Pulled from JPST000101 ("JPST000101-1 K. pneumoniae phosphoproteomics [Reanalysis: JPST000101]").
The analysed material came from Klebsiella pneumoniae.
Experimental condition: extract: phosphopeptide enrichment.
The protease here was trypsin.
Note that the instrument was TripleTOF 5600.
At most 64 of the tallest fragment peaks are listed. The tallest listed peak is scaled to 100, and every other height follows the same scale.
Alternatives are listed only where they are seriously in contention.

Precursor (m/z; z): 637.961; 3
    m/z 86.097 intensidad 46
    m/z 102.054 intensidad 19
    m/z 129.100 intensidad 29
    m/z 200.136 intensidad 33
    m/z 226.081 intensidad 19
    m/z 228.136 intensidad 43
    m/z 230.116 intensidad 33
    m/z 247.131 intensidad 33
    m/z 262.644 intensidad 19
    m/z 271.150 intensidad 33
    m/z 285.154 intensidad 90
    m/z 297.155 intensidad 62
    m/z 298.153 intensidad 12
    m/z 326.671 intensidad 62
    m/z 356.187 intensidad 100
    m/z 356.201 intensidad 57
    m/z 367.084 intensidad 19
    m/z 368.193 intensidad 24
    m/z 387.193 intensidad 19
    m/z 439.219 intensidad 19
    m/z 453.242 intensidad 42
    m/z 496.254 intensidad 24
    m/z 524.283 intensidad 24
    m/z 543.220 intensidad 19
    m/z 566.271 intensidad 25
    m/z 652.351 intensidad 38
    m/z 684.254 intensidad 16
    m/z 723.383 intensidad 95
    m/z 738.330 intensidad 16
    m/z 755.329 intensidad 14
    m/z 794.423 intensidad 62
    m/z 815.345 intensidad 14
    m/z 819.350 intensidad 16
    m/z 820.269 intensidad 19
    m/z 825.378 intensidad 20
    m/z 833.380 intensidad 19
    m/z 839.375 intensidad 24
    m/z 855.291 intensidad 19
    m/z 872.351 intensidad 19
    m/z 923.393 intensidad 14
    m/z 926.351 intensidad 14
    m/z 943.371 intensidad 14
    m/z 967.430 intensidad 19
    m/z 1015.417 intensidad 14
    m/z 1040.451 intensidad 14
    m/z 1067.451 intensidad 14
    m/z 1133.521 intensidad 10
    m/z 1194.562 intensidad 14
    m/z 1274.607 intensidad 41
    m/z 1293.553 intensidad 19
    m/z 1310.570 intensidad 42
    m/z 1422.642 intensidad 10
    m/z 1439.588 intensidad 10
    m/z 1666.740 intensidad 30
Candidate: [Carbamidomethyl]-VAGAPAQAAGNNDLDNELD
How sure: 75%
Alternatives: anything else (25%)
Measured neutral mass: 1910.861 Da
Assignments: immonium L/I 86.097; immonium E 102.054; a1 129.100; a2 200.136; b2 228.136; y2 247.131; b3 285.154; internal PAQ 297.155; b4 356.187; internal APAQ 368.193; b5 453.242; internal PAQAAG 496.254; b6 524.283; b7 652.351; b8 723.383; b9 794.423; y7-H2O 815.345; b13 1194.562; b15 1422.642; y17-H2O 1666.740